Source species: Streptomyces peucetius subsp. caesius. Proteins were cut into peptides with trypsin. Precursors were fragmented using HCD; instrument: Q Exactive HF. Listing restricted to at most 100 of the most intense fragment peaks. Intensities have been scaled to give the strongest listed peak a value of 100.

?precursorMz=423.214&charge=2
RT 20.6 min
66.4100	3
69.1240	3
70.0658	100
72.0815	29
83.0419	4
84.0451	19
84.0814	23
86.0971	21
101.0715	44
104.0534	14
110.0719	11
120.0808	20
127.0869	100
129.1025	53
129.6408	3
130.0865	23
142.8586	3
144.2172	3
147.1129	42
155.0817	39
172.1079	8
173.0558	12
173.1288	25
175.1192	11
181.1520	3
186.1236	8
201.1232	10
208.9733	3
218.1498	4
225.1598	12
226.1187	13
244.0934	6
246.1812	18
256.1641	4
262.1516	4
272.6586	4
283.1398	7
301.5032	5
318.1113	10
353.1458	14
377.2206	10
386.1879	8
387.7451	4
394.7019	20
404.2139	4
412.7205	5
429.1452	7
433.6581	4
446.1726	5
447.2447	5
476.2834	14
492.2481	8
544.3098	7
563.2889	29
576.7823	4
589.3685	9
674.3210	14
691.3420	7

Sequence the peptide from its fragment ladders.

The precursor appears at m/z 423.214 with charge 2+; its neutral mass is 844.413 Da.

y series from the C-terminal end, starting value H2O + H+ (19.018):
y1 147.1129: +128.0951 = K
y2 246.1812: +99.0683 = V
y3 377.2206: +131.0394 = M
y4 492.2481: +115.0275 = D
y5 563.2889: +71.0408 = A
y6 691.3420: +128.0531 = Q
End of the y ladder to MH+: 154.08 = a gap that could be G + P

b series read N-terminus first; origin at a proton (1.007):
b2 155.0817: +154.0744 = a gap that could be G + P
b3 283.1398: +128.0581 = Q

These steps get as far as [154.0744 Da]QADMVK, leaving the gaps open.

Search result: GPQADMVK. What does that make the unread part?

154.0744 = GP (calculated 154.074)
The whole peptide comes to 844.411 Da, against 844.413 measured.

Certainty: very strong
Fragment annotation:
ion	m/z
y1	147.1129
y2	246.1812
y3	377.2206
y4	492.2481
y5	563.2889
y6	691.3420
y7(2+)	394.7019
b2	155.0817
b3	283.1398
y1-18	129.1025
y1-17	130.0865
y6-17	674.3210
y7-17(2+)	386.1879
a2	127.0869
int(PQ)	226.1187
int(ADM)	318.1113
int(QADM)	446.1726
immonium P	70.0658
immonium V	72.0815
immonium Q-17	84.0451
immonium K-17	84.0814
immonium Q	101.0715
immonium M	104.0534